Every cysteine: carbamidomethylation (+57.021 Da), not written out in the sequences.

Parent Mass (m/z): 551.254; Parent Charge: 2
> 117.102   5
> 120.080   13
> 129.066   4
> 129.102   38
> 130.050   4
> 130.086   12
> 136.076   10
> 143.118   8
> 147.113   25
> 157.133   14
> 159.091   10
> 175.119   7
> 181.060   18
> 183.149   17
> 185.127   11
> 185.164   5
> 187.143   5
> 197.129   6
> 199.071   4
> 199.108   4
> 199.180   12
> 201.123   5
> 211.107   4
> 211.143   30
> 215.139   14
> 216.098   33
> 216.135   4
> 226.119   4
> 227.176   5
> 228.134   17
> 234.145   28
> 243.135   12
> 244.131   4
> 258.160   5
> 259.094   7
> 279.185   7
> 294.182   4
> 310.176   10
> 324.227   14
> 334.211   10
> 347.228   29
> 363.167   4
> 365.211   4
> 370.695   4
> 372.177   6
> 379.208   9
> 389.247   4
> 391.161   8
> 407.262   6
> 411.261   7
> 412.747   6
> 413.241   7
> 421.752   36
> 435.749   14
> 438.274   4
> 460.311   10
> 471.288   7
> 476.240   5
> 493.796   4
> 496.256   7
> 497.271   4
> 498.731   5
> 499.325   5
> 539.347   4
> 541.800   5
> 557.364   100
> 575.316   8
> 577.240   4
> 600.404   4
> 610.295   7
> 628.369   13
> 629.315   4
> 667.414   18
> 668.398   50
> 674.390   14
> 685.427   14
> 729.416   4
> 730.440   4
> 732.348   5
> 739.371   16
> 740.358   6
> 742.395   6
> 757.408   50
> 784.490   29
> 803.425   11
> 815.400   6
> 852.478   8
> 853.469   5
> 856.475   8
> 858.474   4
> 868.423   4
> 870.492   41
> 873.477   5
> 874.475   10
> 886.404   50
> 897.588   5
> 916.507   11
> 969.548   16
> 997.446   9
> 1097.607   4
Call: SQFENWYK
Probability correct: 99%
Formula: C52H68N12O15
Explained intensity: 20%
Bonds covered: 6 of 7
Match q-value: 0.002
Neutral mass: 1100.493 Da
Stretches of unproven order: S1-Q2
Fragment assignments:
| m/z | ion |
|---|---|
| 120.080 | immonium F |
| 129.102 | y1-H2O+ |
| 130.086 | y1-NH3+ |
| 136.076 | immonium Y |
| 147.113 | y1+ |
| 159.091 | immonium W |
| 199.071 | b2-NH3+ |
| 216.098 | b2+ |
| 310.176 | y2+ |
| 363.167 | b3+ |
| 496.256 | y3+ |
| 498.731 | y7-H2O++ |
| 610.295 | y4+ |
| 886.404 | y6+ |
| 997.446 | y7-NH3+ |
Likely co-fragmented peptide: KKELEEIVQPIISK (3+), giving y2+ 234.145, y3+ 347.228, y4+ 460.311, b4+ 499.325, y5+ 557.364, b5+ 628.369, y6+ 685.427, b6+ 757.408, y7+ 784.490, b7+ 870.492

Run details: Origin (species): Cricetulus griseus. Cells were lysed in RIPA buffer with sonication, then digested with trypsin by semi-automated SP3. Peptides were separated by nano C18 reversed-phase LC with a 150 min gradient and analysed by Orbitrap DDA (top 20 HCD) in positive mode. Sample conditions: strain: CHO-K1 (monoclonal antibody producing); material: cells; medium: SFM-II; treatment: 37 °C (no shift). Digestion protease: trypsin. How were the spectra acquired? On Orbitrap Eclipse, using HCD.